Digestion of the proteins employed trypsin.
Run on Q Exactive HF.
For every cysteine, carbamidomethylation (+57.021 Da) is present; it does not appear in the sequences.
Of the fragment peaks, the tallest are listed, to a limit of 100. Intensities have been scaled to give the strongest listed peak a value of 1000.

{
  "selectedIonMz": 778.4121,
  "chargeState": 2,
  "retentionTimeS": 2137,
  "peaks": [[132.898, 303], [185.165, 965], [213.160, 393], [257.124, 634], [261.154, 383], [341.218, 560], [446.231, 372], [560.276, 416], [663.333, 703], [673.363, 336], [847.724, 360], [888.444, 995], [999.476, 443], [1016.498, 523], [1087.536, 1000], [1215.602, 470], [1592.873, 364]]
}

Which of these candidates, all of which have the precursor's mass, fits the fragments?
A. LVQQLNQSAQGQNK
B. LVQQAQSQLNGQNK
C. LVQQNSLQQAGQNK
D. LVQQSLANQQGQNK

B fits best. b and y ion matches: 6 for A, 10 for B, 6 for C and 6 for D.

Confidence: near certain
Annotated peaks:
- 261.154: y2 +NK
- 446.231: y4 +GQ
- 560.276: y5 +N
- 673.363: y6 +L
- 888.444: y8 +SQ
- 1016.498: y9 +Q
- 1087.536: y10 +A
- 1215.602: y11 +Q
- 213.160: b2 +LV
- 341.218: b3 +Q
- 999.476: y9-NH3
- 663.333: y12-H2O 2+
- 185.165: a2
- 257.124: QQ internal